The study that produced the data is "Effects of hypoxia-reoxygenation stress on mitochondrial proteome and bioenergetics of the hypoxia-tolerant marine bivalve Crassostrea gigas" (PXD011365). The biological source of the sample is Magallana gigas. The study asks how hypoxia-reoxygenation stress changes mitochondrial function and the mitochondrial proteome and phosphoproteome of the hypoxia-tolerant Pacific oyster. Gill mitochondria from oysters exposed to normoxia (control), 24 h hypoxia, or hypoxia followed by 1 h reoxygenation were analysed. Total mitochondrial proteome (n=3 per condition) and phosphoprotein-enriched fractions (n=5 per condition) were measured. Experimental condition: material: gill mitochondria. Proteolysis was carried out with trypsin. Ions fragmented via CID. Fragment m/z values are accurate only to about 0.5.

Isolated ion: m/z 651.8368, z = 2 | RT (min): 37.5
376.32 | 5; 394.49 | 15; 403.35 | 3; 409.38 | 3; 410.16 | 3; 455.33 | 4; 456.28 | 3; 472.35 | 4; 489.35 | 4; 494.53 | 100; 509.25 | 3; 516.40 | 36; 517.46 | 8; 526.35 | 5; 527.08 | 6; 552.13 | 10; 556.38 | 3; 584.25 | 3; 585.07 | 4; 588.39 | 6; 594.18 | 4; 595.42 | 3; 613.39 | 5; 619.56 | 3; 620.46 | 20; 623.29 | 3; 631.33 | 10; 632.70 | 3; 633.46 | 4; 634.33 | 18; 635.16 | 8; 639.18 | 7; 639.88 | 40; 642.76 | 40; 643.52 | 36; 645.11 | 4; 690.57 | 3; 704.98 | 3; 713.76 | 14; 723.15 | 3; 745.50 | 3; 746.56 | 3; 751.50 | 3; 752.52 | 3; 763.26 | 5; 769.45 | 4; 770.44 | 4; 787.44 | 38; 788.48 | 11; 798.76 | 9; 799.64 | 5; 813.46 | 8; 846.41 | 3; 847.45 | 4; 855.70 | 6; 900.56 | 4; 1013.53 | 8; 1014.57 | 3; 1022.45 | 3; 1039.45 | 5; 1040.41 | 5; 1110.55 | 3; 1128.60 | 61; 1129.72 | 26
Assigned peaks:
y3 +IDR	403.35
y4 +L	516.40
y5 +D	631.33
y6 +R	787.44
y8²⁺ +AE	494.53
y9²⁺ +D	552.13
b8	900.56
b9 +I	1013.53
b10 +D	1128.60
y5-H2O	613.39
b10-H2O	1110.55
y6²⁺ or b7²⁺	394.49
precursor-H2O²⁺	642.76
y4 M+1	517.46
y6 M+1	788.48
b9 M+1	1014.57
b10 M+1	1129.72
Best hit: LSDAERDLIDR (confidence 99%)
Modified residues: none; Monoisotopic mass: 1301.6575 Da; Share of listed intensity explained: 55%; Backbone bonds with an ion: 8 of 10; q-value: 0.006; Order not shown by the fragments: L1-S2, A4-E5